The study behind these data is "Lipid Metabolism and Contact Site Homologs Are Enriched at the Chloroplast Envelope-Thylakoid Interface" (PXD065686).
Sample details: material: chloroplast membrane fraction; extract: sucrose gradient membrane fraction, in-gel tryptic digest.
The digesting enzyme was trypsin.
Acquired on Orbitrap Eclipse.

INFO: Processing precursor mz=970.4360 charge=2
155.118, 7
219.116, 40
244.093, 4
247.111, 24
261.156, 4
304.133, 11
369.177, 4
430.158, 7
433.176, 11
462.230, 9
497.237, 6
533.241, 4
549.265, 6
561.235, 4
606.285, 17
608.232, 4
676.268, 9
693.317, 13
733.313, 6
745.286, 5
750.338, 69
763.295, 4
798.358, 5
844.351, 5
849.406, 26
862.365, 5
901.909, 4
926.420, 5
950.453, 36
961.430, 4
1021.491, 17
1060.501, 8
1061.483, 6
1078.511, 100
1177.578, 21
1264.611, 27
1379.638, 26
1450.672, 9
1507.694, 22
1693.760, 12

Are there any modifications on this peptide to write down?
Yes, list oxidation on M1.

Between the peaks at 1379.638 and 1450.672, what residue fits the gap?
Between the peaks lies a gap of 71.034, matching alanine (A), for which the residue mass is 71.037.

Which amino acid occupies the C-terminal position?
K, lysine.

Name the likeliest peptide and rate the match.
M(+15.99)VGEGADSVGATVGSGSSNNK, probability 99%

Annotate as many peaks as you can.
219.116 a2, 244.093 int. GEG, 247.111 b2, 261.156 y2, 304.133 b3, 369.177 b4-CH4SO, 433.176 b4, 462.230 y4, 497.237 b6-CH4SO, 533.241 a6, 549.265 y5, 561.235 b6, 606.285 y6, 676.268 b7, 693.317 y7, 733.313 y8-NH3, 745.286 b8-H2O, 750.338 y8, 763.295 b8, 798.358 b9-CH4SO, 844.351 b9-H2O, 849.406 y9, 862.365 b9, 926.420 b11-CH4SO, 950.453 y10, 961.430 precursor-H2O 2+, 1021.491 y11, 1060.501 y12-H2O, 1061.483 y12-NH3, 1078.511 y12, 1177.578 y13, 1264.611 y14, 1379.638 y15, 1450.672 y16, 1507.694 y17, 1693.760 y19

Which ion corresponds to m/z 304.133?
The peak at m/z 304.133 is b3: the first 3 residues (MVG), charge 1+.

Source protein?
Uncharacterized protein (KIW84_071019, A0A9D4VH92, Pisum sativum), residues 236 to 256.

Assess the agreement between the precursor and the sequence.
The computed m/z is 970.4367; the error is therefore -0.7 ppm.

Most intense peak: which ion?
m/z 1078.511 is y12: the last 12 residues (GATVGSGSSNNK), charge 1+.